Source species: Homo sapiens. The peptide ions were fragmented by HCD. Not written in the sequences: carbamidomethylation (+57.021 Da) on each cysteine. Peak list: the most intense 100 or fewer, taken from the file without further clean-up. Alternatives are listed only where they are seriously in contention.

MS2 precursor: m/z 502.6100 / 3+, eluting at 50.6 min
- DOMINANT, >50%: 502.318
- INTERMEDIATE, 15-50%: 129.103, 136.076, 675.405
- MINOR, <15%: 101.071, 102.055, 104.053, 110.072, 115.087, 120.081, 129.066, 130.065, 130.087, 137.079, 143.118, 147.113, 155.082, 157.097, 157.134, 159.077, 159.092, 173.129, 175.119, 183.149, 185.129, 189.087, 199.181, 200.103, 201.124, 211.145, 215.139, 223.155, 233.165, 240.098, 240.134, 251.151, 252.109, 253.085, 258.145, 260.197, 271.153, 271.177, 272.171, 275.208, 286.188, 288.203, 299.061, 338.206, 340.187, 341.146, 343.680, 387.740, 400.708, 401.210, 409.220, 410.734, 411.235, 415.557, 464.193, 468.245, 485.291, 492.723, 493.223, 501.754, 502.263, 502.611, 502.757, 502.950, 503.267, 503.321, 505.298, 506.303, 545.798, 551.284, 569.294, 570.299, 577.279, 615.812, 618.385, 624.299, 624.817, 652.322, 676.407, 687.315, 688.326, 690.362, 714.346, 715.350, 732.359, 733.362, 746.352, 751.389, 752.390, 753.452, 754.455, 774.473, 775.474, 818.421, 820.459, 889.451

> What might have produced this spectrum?
#1 PLEQTYVGITEKK [almost certain]

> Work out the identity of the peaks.
immonium Q	101.071
immonium E	102.055
y1-H2O	129.103
y1-NH3	130.087
immonium Y	136.076
immonium Y 13C	137.079
y1	147.113
a2	183.149
b2	211.145
y2	275.208
y6++	338.206
b3	340.187
y7++	387.740
b4	468.245
parent+++	502.611
parent+++ 13C	502.950
y4	505.298
y4 13C	506.303
b5-H2O	551.284
b5	569.294
b5 13C	570.299
y5	618.385
y6	675.405
y6 13C	676.407
b6-H2O	714.346
b6-H2O 13C	715.350
b6	732.359
b6 13C	733.362
y7	774.473
y7 13C	775.474

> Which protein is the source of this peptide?
U5 small nuclear ribonucleoprotein 200 kDa helicase (SNRNP200, O75643), residues 684 to 696.

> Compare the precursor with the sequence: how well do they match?
Error in ppm: -3.7 (calculated m/z 502.6118).

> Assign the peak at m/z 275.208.
m/z 275.208 is labelled y2, which refers to the last 2 residues (KK), charge 1+.